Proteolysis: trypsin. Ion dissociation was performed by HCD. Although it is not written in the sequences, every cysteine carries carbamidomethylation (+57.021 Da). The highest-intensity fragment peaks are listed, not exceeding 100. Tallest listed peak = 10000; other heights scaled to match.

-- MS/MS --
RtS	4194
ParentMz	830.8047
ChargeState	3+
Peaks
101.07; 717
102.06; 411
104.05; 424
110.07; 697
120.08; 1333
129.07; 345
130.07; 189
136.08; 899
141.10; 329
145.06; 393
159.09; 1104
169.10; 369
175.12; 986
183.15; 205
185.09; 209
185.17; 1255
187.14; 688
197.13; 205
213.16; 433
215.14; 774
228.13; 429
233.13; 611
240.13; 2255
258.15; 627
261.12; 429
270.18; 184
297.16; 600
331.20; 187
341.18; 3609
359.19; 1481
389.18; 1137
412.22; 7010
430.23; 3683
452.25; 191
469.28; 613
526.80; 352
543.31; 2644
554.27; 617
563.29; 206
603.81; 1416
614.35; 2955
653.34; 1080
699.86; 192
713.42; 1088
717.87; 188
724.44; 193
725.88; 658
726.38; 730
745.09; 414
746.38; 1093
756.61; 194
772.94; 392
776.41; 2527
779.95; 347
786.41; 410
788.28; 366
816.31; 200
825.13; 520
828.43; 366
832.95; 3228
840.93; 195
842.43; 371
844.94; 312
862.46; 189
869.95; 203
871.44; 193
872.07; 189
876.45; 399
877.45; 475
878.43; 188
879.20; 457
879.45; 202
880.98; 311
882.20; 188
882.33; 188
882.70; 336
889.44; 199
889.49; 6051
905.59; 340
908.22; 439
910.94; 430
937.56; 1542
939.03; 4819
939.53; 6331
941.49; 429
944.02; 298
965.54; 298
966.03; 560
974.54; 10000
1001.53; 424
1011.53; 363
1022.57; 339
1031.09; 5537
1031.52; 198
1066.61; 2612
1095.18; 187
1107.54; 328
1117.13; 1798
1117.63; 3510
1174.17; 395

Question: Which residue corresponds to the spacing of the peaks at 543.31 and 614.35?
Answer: The gap equals 71.04 and corresponds to alanine (A), which has a residue mass of 71.04.

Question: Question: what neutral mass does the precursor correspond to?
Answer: That works out to 2489.392 Da: (m/z − 1.00728) × 3.

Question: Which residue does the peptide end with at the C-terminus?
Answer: Arginine (R)

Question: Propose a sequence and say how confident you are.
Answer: [Carbamyl]-TLTAIAVILTNFHDGRPLPIER
ID confidence: 0.99
Alternative assignments: nothing close

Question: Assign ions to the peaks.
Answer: [(102.06, "E immonium"), (110.07, "H immonium"), (120.08, "F immonium"), (145.06, "b_1"), (175.12, "y_1"), (185.17, "int(VI-CO)"), (187.14, "int(LT-CO)"), (197.13, "int(LT-H2O)"), (213.16, "int(VI)"), (215.14, "int(LT)"), (240.13, "b_2-H2O"), (258.15, "b_2"), (331.20, "a_3"), (341.18, "b_3-H2O"), (359.19, "b_3"), (412.22, "b_4-H2O"), (430.23, "b_4"), (469.28, "y_8(2+)"), (526.80, "y_9(2+)"), (543.31, "b_5"), (614.35, "b_6"), (713.42, "b_7"), (724.44, "y_6"), (725.88, "y_12(2+)"), (726.38, "y_12(2+) 13C"), (745.09, "y_20(3+)"), (776.41, "y_13(2+)"), (825.13, "precursor-NH3(3+)"), (832.95, "y_14(2+)"), (880.98, "y_15-NH3(2+)"), (889.49, "y_15(2+)"), (937.56, "y_8"), (939.03, "y_16(2+)"), (939.53, "y_16(2+) 13C"), (965.54, "y_17-H2O(2+)"), (966.03, "y_17-NH3(2+)"), (974.54, "y_17(2+)"), (1022.57, "y_18-NH3(2+)"), (1031.09, "y_18(2+)"), (1066.61, "y_19(2+)"), (1117.13, "y_20(2+)"), (1117.63, "y_20(2+) 13C")]